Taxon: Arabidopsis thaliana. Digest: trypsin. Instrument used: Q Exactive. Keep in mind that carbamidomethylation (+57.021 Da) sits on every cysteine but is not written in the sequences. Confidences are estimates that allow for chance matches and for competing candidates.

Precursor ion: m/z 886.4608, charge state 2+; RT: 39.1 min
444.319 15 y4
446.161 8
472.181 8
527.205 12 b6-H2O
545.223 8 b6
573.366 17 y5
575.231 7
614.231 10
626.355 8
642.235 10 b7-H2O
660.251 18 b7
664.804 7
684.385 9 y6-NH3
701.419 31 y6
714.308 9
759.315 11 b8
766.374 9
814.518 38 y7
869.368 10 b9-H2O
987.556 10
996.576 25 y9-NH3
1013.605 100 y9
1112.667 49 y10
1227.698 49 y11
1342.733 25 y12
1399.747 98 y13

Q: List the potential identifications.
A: VGSEGDDVQALQEALLK [99%]